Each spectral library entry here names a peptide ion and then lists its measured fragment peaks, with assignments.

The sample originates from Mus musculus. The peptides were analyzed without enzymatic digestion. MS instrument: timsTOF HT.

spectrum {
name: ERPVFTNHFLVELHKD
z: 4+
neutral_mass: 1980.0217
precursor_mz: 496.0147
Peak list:
266.157 = 182, 286.951 = 191, 303.644 = 211, 326.864 = 195, 329.344 = 182, 342.844 = 187
342.870 = 263, 358.346 = 197, 358.860 = 255, 369.877 = 205, 379.872 = 238 y9+++, 397.367 = 224
399.199 = 498 y3, 405.403 = 201, 454.269 = 216, 482.272 = 425 b4, 482.281 = 267, 483.232 = 195
491.244 = 234, 491.252 = 477 b8++, 491.261 = 178, 491.768 = 178 y8-H2O++, 512.279 = 299 y4, 514.790 = 178
533.292 = 209, 546.963 = 201, 550.789 = 388, 564.783 = 999 b9++, 565.277 = 278, 569.300 = 182
569.309 = 236 y9++, 621.328 = 404 b10++, 621.821 = 375, 629.337 = 274 b5, 641.322 = 410 y5, 671.350 = 191
726.861 = 234 b12-NH3++, 735.376 = 340 b12++, 736.382 = 421, 800.911 = 185
}
Est. probability: 99%

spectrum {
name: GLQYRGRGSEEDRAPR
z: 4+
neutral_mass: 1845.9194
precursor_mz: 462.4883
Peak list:
195.117 = 93, 307.665 = 150, 307.671 = 101 y5++, 343.206 = 250 y3, 357.219 = 94, 410.536 = 137 y11+++
411.209 = 88, 411.700 = 95, 443.976 = 180, 451.982 = 110, 453.727 = 254, 453.981 = 132
457.231 = 128, 458.483 = 100, 499.907 = 127, 502.579 = 195, 505.267 = 82, 505.577 = 165
508.747 = 142 y9++, 511.251 = 523, 516.599 = 89, 516.927 = 98 y13+++, 545.604 = 182, 548.261 = 547
552.775 = 94 b10++, 553.287 = 91, 553.935 = 999, 553.947 = 82, 559.616 = 163 y14+++, 564.280 = 170
564.616 = 219, 586.287 = 104, 597.313 = 132 y15+++, 603.306 = 344, 617.302 = 227 b11++, 617.803 = 237 b11++ isotope
675.317 = 149, 683.344 = 91, 683.834 = 102, 684.334 = 129
}
Est. probability: 99%